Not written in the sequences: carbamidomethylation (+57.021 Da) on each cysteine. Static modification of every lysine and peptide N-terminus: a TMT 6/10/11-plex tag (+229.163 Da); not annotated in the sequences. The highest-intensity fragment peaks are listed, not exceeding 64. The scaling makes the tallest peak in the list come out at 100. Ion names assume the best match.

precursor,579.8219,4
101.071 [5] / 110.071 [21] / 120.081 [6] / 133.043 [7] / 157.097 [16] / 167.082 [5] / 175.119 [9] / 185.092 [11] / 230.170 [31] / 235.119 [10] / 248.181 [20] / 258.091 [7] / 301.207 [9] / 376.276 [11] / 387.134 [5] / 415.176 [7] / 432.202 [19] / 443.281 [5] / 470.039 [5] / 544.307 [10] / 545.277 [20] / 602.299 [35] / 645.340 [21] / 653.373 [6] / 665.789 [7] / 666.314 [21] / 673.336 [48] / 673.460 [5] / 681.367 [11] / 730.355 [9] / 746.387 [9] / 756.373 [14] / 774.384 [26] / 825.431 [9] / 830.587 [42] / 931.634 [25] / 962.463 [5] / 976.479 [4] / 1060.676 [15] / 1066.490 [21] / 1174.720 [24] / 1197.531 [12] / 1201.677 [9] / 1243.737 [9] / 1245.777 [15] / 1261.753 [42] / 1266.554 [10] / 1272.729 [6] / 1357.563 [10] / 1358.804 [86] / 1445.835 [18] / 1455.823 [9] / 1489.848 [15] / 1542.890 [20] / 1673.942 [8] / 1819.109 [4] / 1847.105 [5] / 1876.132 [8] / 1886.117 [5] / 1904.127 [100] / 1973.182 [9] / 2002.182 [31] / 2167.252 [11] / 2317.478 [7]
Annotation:
m/z 376.276: y1 +K
m/z 830.587: y3 +PK
m/z 931.634: y4 +T
m/z 1060.676: y5 +E
m/z 1174.720: y6 +N
m/z 1261.753: y7 +S
m/z 1358.804: y8 +P
m/z 1445.835: y9 +S
m/z 1542.890: y10 +P
m/z 301.207: b1 +A
m/z 545.277: b3 +ED
m/z 602.299: b4 +G
m/z 673.336: b5 +A
m/z 774.384: b6 +T
m/z 1243.737: y7-H2O
m/z 756.373: b6-H2O
m/z 645.340: a5
m/z 746.387: a6
m/z 157.097: PS-CO internal
m/z 167.082: PS-H2O internal
m/z 185.092: PS internal
m/z 230.170: whole tag
Proposed sequence: AEDGATPSPSNETPKK (confidence 99%)
Modified residues: only the fixed ones; Formula: C91[13C]12H169N22[15N]3O34; Monoisotopic mass: 2315.2577 Da; Mass error: +0.3 ppm; Explained intensity: 51%; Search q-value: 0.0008; From protein: Myristoylated alanine-rich C-kinase substrate (MARCKS, P29966); Position in protein: 138-153; Species: Homo sapiens; Observed mass: 2315.258 Da

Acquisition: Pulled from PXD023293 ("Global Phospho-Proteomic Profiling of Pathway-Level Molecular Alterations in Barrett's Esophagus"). The sample originates from Homo sapiens. The protease used was trypsin. Tandem mass spectra were obtained on Q Exactive HF-X. Peaks come from MaxQuant's processed lists, in which most multiply charged fragments are given as 1+.